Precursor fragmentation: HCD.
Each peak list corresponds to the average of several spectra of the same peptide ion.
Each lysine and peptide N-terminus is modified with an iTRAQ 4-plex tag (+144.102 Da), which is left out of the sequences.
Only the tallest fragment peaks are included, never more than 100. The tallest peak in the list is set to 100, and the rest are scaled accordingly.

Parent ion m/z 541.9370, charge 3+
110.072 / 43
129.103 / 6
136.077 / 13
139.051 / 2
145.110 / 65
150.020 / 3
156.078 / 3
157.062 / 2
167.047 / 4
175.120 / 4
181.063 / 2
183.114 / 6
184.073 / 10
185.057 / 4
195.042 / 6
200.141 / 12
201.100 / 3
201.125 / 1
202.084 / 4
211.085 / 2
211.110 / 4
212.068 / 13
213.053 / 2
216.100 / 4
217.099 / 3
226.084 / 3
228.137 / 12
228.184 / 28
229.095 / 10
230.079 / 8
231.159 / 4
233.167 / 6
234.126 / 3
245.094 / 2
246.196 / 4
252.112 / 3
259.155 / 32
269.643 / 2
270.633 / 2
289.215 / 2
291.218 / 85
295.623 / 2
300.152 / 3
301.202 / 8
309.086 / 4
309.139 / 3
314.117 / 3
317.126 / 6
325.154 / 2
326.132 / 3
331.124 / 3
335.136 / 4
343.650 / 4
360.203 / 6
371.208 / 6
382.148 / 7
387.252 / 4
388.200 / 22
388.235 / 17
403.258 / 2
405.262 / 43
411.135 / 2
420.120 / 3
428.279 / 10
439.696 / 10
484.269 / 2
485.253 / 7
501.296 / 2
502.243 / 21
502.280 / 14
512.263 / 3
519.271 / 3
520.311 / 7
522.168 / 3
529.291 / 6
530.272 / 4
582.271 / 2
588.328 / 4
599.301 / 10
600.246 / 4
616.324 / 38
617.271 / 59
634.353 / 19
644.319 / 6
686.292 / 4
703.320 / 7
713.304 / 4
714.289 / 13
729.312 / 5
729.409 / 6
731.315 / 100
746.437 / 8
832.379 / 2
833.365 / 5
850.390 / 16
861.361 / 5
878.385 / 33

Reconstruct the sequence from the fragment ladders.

With m/z 541.9370 and charge 3+, the precursor has a neutral mass of 1622.789 Da.

Start at 19.018 (water plus a proton) and follow the y series from the C-terminus:
y1 291.218: +272.200 = K(+144.10)
y2 405.262: +114.044 = N
y? 746.437: +341.175 = residues left unassigned
End of the y ladder to MH+: 877.36 = residues left unassigned

b series, read from the N-terminus, starting from a proton (1.007):
b1 259.155: +258.148 = N with the terminal +144.10
b2 388.200: +129.045 = E
b3 502.243: +114.043 = N
b4 617.271: +115.028 = D
b5 731.315: +114.044 = N
b6 878.385: +147.070 = F

Together the steps give NENDNF[341.175 Da]NK, with each open stretch written as its mass.

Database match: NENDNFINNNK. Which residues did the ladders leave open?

341.175: INN, 341.170 by calculation
Total: 1622.789 Da calculated, 1622.789 Da from the precursor.

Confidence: high
Annotation: 145.110 is tag ion, 200.141 is int(IN-CO), 201.100 is int(NN-CO), 202.084 is int(ND-CO), 228.137 is int(IN), 229.095 is int(NN), 230.079 is int(ND), 231.159 is a1, 259.155 is b1, 291.218 is y1, 360.203 is a2, 387.252 is y2-H2O, 388.200 is b2, 388.235 is y2-NH3, 405.262 is y2, 501.296 is y3-H2O, 502.243 is b3, 502.280 is y3-NH3, 600.246 is b4-NH3, 616.324 is y4-NH3, 617.271 is b4, 703.320 is a5, 713.304 is b5-H2O, 714.289 is b5-NH3, 729.409 is y5-NH3, 731.315 is b5, 746.437 is y5, 850.390 is a6, 861.361 is b6-NH3, 878.385 is b6